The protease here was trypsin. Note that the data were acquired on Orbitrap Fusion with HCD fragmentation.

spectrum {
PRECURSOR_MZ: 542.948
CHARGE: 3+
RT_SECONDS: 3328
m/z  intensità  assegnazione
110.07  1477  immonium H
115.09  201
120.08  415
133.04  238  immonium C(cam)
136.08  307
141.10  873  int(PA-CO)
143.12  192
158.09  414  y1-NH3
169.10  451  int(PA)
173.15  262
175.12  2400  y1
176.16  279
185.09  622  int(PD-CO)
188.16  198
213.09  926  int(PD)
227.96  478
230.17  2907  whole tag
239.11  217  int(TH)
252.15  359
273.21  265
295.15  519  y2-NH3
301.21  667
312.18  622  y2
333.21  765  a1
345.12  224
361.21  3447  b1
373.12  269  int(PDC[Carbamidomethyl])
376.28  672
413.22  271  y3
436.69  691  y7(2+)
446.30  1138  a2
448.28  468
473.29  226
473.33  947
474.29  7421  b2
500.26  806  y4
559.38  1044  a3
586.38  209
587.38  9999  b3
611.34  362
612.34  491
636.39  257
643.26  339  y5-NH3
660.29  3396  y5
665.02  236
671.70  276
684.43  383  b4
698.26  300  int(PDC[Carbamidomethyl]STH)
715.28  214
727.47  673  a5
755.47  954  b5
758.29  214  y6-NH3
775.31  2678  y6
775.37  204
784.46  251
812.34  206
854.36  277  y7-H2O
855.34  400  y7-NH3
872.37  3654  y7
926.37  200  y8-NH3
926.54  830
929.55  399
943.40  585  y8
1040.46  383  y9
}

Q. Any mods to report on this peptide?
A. Yes. Modification list: a TMT 6/10/11-plex tag on the N-terminus and carbamidomethylation on C8.

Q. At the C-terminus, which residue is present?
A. R, arginine.

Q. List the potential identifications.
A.
1. [TMT6plex]-MLLPAPDC[Carbamidomethyl]STHR (very strong)

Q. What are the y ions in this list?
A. y1, y2, y3, y4, y5, y6, y7, y8 and y9.

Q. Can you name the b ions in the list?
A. b1, b2, b3, b4 and b5.